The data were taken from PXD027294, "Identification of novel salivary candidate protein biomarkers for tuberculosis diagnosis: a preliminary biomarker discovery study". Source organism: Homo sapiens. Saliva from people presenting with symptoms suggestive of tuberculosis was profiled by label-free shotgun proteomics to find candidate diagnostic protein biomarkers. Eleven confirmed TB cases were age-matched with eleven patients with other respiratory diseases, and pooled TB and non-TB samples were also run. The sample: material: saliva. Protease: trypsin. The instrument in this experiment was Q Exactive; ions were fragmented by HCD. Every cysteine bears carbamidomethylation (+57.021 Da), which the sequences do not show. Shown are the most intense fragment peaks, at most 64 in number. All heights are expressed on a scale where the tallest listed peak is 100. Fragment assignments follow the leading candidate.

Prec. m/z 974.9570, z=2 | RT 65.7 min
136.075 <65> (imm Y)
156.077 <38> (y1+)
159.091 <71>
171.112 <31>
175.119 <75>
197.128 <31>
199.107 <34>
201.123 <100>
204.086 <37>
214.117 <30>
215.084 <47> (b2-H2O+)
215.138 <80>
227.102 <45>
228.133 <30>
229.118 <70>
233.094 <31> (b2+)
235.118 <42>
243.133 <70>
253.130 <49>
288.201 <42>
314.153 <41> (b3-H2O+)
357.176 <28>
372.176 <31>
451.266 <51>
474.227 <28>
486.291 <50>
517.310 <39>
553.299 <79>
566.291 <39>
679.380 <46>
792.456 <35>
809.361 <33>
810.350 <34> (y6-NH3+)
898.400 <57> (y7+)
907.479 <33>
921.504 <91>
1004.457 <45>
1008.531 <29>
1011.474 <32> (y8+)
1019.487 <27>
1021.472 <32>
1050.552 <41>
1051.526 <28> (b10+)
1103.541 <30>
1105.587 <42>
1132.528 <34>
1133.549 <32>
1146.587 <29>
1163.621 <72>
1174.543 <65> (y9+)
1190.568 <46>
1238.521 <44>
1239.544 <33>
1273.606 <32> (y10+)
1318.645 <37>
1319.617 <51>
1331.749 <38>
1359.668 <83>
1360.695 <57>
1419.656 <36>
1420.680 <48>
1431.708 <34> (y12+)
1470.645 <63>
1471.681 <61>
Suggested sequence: MTVADGTVYIAQQMHFH (0.90)
Error: +1.2 ppm; Source protein: Carbonic anhydrase 6 (CA6, P23280); Location: 97-113; Organism: Homo sapiens; Observed mass: 1947.899 Da; Residues the ladder does not order: M1-T2, V3-D5, G6-T7, A11-F16